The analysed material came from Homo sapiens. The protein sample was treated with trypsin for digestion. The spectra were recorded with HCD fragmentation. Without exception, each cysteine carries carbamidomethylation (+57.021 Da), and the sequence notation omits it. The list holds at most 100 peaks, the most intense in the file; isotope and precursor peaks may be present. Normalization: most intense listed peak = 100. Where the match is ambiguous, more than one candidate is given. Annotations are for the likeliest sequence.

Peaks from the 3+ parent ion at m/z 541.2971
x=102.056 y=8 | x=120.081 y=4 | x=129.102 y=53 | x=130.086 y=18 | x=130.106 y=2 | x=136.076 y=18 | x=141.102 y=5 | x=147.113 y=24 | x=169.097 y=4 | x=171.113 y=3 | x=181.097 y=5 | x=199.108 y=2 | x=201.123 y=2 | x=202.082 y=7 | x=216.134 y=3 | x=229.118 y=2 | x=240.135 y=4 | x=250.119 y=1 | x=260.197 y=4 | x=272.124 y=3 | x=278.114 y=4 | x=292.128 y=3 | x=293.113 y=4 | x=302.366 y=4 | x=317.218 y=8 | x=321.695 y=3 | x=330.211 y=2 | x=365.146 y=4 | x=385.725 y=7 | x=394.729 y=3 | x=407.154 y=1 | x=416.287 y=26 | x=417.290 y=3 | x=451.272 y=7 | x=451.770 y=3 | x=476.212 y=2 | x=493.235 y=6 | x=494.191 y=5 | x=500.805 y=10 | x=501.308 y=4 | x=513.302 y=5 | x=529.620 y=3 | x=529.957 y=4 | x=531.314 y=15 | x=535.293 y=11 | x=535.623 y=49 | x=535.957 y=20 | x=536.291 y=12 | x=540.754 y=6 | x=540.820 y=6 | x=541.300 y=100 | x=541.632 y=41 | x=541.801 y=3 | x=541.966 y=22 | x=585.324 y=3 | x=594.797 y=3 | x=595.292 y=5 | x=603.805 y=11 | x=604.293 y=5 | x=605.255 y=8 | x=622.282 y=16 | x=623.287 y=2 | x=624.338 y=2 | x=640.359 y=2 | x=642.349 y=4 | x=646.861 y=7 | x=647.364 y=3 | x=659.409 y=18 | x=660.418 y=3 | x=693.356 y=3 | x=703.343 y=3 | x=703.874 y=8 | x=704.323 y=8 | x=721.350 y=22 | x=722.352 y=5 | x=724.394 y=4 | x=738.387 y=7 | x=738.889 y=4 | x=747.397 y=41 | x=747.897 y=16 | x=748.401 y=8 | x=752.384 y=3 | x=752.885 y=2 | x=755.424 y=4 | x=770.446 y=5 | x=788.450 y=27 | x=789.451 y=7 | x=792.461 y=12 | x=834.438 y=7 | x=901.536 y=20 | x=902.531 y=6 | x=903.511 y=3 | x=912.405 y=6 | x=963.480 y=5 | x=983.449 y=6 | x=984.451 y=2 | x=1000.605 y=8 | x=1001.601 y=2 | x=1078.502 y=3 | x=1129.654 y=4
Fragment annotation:
147.113 y1 +K
260.197 y2 +L
317.218 y3 +G
416.287 y4 +V
531.314 y5 +D
659.409 y6 +K
330.211 y6^2
788.450 y7 +E
394.729 y7^2
901.536 y8 +L
451.272 y8^2
1000.605 y9 +V
500.805 y9^2
1129.654 y10 +E
646.861 y11^2 +Y
703.874 y12^2 +N
747.397 y13^2 +S
216.134 b2 +KS
622.282 b5 +NYE
721.350 b6 +V
834.438 b7 +L
963.480 b8 +E
603.805 b10^2 +KD
738.387 b13^2 +VGL
129.102 y1-H2O
130.086 y1-NH3
513.302 y5-H2O
321.695 y6-NH3^2
770.446 y7-H2O
385.725 y7-H2O^2
199.108 b2-NH3
476.212 b4-NH3
605.255 b5-NH3
703.343 b6-H2O
704.323 b6-NH3
594.797 b10-H2O^2
595.292 b10-NH3^2
693.356 a6
535.293 precursor-H2O^3
535.623 precursor-NH3^3
541.300 precursor^3
171.113 int GL
201.123 int EV-CO
202.082 int SN
229.118 int EV
250.119 int NY-CO
272.124 int DVG
278.114 int NY
293.113 int YE
365.146 int SNY
407.154 int NYE
494.191 int SNYE
102.056 imm. E
136.076 imm. Y
130.106 y1-H2O iso1
417.290 y4 iso1
451.770 y8^2 iso1
501.308 y9^2 iso1
535.957 precursor-NH3^3 iso1
536.291 precursor-NH3^3 iso2
541.632 precursor^3 iso1
541.966 precursor^3 iso2
623.287 b5 iso1
647.364 y11^2 iso1
660.418 y6 iso1
722.352 b6 iso1
738.889 b13^2 iso1
747.897 y13^2 iso1
748.401 y13^2 iso2
789.451 y7 iso1
902.531 y8 iso1
1001.601 y9 iso1
Proposed peptide: KSNYEVLEKDVGLK
Assignment confidence: 99%
Could also be: none
Modified residues: none | Theoretical neutral mass: 1620.8723 Da | Precursor mass error: -1.7 ppm | Share of listed intensity explained: 88% | Cleavages seen: 13 of 13 | Taxon: Homo sapiens | Precursor neutral mass: 1620.869 Da